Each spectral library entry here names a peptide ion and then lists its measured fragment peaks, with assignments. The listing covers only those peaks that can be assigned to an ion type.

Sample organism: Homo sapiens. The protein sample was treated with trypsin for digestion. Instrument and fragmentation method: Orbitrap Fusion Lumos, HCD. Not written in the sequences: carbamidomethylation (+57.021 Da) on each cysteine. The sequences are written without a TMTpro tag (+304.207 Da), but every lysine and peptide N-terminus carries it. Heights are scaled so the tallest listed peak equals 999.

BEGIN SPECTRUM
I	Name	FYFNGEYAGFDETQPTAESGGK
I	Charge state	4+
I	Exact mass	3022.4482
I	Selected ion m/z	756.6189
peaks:
(120.081;337) [imm F]
(136.076;741) [imm Y]
(171.113;79) [int(PT-CO)]
(181.097;76) [int(PT-H2O)]
(187.071;76) [int(GE)]
(199.108;51) [int(PT)]
(201.087;47) [int(AE)]
(235.108;95) [int(YA)]
(245.077;99) [int(DE)]
(262.119;62) [int(FN)]
(292.129;65) [int(YAG)]
(305.214;79) [tag ion]
(320.124;75) [int(GFD)]
(328.114;53) [int(DET-H2O)]
(346.124;54) [int(DET)]
(399.187;110) [int(PTAE)]
(451.320;305) [y_1]
(452.283;230) [b_1]
(508.342;367) [y_2]
(516.786;55) [y_8-H2O^2+]
(525.791;167) [y_8^2+]
(565.363;521) [y_3]
(615.346;594) [b_2]
(652.395;596) [y_4]
(762.414;410) [b_3]
(781.437;241) [y_5]
(852.474;185) [y_6]
(876.457;259) [b_4]
(933.478;256) [b_5]
(953.521;106) [y_7]
(1032.562;110) [y_8-H2O]
(1034.524;78) [a_6]
(1045.493;142) [b_6-NH3]
(1050.574;597) [y_8]
(1062.519;999) [b_6]
(1225.583;128) [b_7]
(1296.620;79) [b_8]
(1353.639;80) [b_9]
END SPECTRUM
Probability: 0.99

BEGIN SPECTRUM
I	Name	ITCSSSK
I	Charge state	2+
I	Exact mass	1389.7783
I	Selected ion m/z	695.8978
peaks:
(305.215;475) [tag ion]
(390.304;341) [a_1]
(418.299;911) [b_1]
(451.320;472) [y_1]
(519.347;186) [b_2]
(538.353;274) [y_2]
(625.385;242) [y_3]
(679.378;177) [b_3]
(712.417;213) [y_4]
(766.409;157) [b_4]
(825.445;160) [a_5]
(853.443;146) [b_5]
(872.446;286) [y_5]
(973.495;999) [y_6]
END SPECTRUM
Probability: 0.85
Next best: LTCSSSK [0.15]

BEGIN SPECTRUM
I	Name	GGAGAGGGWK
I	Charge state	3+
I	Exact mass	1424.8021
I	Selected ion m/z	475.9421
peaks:
(159.092;619) [imm W]
(172.072;11) [int(GGG)]
(186.088;12) [int(GAG)]
(216.113;99) [int(GW-CO)]
(244.108;57) [int(GW)]
(305.215;48) [tag ion]
(310.691;220) [y_2-NH3^2+]
(319.204;30) [y_2^2+]
(358.151;11) [int(GGGW)]
(362.237;29) [b_1]
(419.258;85) [b_2]
(451.321;999) [y_1]
(462.301;43) [a_3]
(490.296;129) [b_3]
(547.317;652) [b_4]
(590.359;80) [a_5]
(618.354;159) [b_5]
(637.400;127) [y_2]
(675.376;97) [b_6]
(694.422;63) [y_3]
(704.403;13) [a_7]
(732.397;124) [b_7]
(751.443;30) [y_4]
(761.423;43) [a_8]
(789.418;263) [b_8]
(808.464;36) [y_5]
END SPECTRUM
Probability: 0.99

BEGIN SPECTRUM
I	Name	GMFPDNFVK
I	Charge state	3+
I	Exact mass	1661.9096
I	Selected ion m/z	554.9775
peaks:
(120.081;472) [imm F]
(213.087;163) [int(PD)]
(234.123;58) [int(NF-CO)]
(262.118;19) [int(NF)]
(305.214;75) [tag ion]
(327.130;225) [int(PDN)]
(362.236;77) [b_1]
(451.320;999) [y_1]
(465.281;72) [a_2]
(474.198;35) [int(FPDN)]
(493.277;375) [b_2]
(550.389;472) [y_2]
(612.350;169) [a_3]
(640.345;800) [b_3]
(697.458;87) [y_3]
(811.503;27) [y_4]
(852.424;233) [b_5]
(938.476;33) [a_6]
(966.468;304) [b_6]
(1113.541;20) [b_7]
END SPECTRUM
Probability: 0.99

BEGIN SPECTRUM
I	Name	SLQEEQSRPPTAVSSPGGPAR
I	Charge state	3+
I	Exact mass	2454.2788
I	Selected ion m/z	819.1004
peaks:
(175.119;236) [y_1]
(326.182;127) [y_3-NH3]
(383.203;64) [y_4-NH3]
(392.247;137) [b_1]
(505.331;98) [b_2]
(537.278;126) [y_6-NH3]
(554.304;133) [y_6]
(597.318;262) [y_13^2+]
(631.837;486) [b_8^2+]
(633.390;144) [b_3]
(641.336;66) [y_7]
(728.368;122) [y_8]
(762.432;200) [b_4]
(782.913;242) [y_16^2+]
(809.431;152) [y_9-H2O]
(813.096;138) [precursor-H2O^3+]
(813.431;332) [precursor-NH3^3+]
(827.435;75) [y_9]
(847.434;169) [y_17^2+]
(847.936;301) [y_17^2+ 13C]
(864.468;64) [b_13^2+]
(891.474;210) [b_5]
(898.473;75) [y_10]
(907.982;73) [b_14^2+]
(908.482;112) [b_14^2+ 13C]
(951.498;177) [b_15^2+]
(975.985;76) [y_19^2+]
(976.486;138) [y_19^2+ 13C]
(1019.529;71) [b_6]
(1028.537;62) [b_17^2+]
(1029.036;87) [b_17^2+ 13C]
(1032.527;101) [y_20^2+]
(1033.028;185) [y_20^2+ 13C]
(1057.047;140) [b_18^2+]
(1096.574;131) [y_12]
(1106.555;58) [b_7]
(1176.606;72) [y_13-NH3]
(1193.627;999) [y_13]
(1245.641;103) [b_8-NH3]
(1419.734;61) [y_15-NH3]
END SPECTRUM
Probability: 0.99